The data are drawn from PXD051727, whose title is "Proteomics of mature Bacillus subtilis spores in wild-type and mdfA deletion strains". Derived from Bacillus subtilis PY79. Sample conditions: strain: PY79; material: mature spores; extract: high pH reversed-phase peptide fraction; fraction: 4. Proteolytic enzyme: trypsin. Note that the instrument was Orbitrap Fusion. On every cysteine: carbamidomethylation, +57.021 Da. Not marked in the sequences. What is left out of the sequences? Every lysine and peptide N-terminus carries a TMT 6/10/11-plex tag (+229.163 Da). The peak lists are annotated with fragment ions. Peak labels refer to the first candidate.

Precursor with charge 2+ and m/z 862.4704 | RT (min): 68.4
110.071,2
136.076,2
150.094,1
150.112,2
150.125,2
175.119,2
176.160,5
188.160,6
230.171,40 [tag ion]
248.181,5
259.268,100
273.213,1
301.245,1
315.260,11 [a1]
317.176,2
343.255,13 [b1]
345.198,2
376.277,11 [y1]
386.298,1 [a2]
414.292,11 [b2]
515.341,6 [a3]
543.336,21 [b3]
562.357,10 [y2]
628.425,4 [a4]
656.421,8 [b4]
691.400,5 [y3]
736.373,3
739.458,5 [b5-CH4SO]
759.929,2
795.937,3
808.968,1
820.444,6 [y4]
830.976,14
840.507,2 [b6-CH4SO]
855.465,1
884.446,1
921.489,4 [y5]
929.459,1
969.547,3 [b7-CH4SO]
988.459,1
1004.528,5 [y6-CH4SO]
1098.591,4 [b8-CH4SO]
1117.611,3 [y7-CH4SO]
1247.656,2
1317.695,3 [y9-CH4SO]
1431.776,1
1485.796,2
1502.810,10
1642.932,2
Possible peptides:
- LAELM[+15.9949]TEEWK (confident, 99%)
Mods: oxidation on M5 | Mass error: -0.3 ppm | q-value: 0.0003 | Protein match: Fatty-acid peroxygenase (cypC, O31440) | Protein positions: 111-120 | Taxon: Bacillus subtilis | Measured neutral mass: 1722.926 Da